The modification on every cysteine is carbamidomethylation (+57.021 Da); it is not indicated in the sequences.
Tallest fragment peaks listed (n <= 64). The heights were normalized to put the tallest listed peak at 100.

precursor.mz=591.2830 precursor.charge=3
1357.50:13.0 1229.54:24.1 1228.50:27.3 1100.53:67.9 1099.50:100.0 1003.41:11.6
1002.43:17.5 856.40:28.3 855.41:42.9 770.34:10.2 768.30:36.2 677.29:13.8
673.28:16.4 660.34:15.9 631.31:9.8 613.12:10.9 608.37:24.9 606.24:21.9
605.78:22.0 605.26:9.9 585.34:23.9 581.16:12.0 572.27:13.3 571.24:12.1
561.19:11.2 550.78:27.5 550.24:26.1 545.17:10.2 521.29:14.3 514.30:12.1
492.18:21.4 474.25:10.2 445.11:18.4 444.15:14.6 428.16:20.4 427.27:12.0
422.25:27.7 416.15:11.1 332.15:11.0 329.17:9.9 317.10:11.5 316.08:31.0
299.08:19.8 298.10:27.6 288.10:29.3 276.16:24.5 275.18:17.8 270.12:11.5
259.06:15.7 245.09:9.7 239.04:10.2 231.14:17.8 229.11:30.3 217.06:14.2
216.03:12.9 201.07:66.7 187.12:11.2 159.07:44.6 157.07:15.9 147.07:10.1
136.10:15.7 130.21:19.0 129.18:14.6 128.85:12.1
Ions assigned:
- 147.07: y1
- 159.07: Imm-W
- 201.07: a2
- 229.11: b2
- 275.18: y2
- 422.25: y3
- 428.16: y7^2+
- 521.29: y4
- 550.78: y9^2+
- 585.34: precursor-H2O^3+
- 605.78: y10-H2O^2+
- 608.37: y5
- 673.28: b5
- 768.30: y6
- 770.34: b6
- 855.41: y7
- 856.40: y7 iso1
- 1002.43: y8
- 1003.41: y8 iso1
- 1099.50: y9
- 1100.53: y9 iso1
- 1228.50: y10
- 1229.54: y10 iso1
- 1357.50: y11
Possible peptides:
#1 VEWEEPFSCSVFKK (confidence 99%)
Modified residues: only the fixed ones
Chemical formula: C82H118N18O24S
Monoisotopic mass: 1770.8287 Da
Intensity explained: 54%
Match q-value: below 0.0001
Protein: Methyltransferase type 12 (Tery_1776, Q114N9)
Location: 32-45
Precursor neutral mass: 1770.827 Da

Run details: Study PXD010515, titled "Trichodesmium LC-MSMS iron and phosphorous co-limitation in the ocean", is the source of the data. The biological source of the sample is Trichodesmium erythraeum IMS101. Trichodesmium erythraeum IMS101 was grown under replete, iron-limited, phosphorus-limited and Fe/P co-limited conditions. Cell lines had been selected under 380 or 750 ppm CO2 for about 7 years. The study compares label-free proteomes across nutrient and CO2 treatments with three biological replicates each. Sample conditions: strain: IMS101. Protease used: trypsin. Measured on Orbitrap Fusion. Fragment masses are of low resolution, good to about 0.5 m/z.